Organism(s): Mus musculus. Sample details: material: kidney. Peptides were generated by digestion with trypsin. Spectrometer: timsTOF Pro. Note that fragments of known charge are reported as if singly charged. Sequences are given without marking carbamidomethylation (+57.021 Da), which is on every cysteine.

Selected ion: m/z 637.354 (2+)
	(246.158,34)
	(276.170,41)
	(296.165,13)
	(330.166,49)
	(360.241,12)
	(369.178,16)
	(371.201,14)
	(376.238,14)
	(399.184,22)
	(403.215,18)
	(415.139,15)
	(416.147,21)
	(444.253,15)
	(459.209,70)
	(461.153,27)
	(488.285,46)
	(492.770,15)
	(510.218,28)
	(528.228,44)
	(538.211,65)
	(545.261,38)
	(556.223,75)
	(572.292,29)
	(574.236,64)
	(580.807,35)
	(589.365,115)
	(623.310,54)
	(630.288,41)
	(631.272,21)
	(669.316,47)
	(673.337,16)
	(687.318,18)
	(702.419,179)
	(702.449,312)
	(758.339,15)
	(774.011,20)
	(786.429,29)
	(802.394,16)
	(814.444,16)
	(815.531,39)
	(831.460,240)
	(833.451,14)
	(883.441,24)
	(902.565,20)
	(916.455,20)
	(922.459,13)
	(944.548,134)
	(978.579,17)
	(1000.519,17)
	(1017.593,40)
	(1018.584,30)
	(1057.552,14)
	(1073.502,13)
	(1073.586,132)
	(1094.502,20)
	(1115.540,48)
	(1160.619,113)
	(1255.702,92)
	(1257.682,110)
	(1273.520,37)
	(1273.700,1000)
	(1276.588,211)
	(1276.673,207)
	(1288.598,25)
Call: ISEIEK[+86.0368]EIAR
Estimated confidence: strong
Mods: hydroxyisobutyrylation on K6
Theoretical neutral mass: 1272.6925 Da
Protein's organism: Mus musculus
Precursor neutral mass: 1272.693 Da
Ion assignments:
	(246.158,34) (y2)
	(276.170,41) (?)
	(296.165,13) (?)
	(330.166,49) (b3)
	(360.241,12) (?)
	(369.178,16) (?)
	(371.201,14) (?)
	(376.238,14) (?)
	(399.184,22) (?)
	(403.215,18) (?)
	(415.139,15) (?)
	(416.147,21) (?)
	(444.253,15) (?)
	(459.209,70) (int(SEIE))
	(461.153,27) (?)
	(488.285,46) (y4)
	(492.770,15) (?)
	(510.218,28) (?)
	(528.228,44) (?)
	(538.211,65) (?)
	(545.261,38) (?)
	(556.223,75) (?)
	(572.292,29) (b5)
	(574.236,64) (?)
	(580.807,35) (y9++)
	(589.365,115) (?)
	(623.310,54) (?)
	(630.288,41) (?)
	(631.272,21) (?)
	(669.316,47) (?)
	(673.337,16) (?)
	(687.318,18) (?)
	(702.419,179) (y5)
	(702.449,312) (?)
	(758.339,15) (?)
	(774.011,20) (?)
	(786.429,29) (b6)
	(802.394,16) (?)
	(814.444,16) (y6-NH3)
	(815.531,39) (?)
	(831.460,240) (y6)
	(833.451,14) (?)
	(883.441,24) (?)
	(902.565,20) (?)
	(916.455,20) (?)
	(922.459,13) (?)
	(944.548,134) (y7)
	(978.579,17) (?)
	(1000.519,17) (?)
	(1017.593,40) (?)
	(1018.584,30) (?)
	(1057.552,14) (?)
	(1073.502,13) (?)
	(1073.586,132) (y8)
	(1094.502,20) (?)
	(1115.540,48) (?)
	(1160.619,113) (y9)
	(1255.702,92) (?)
	(1257.682,110) (?)
	(1273.520,37) (?)
	(1273.700,1000) (parent)
	(1276.588,211) (?)
	(1276.673,207) (?)
	(1288.598,25) (?)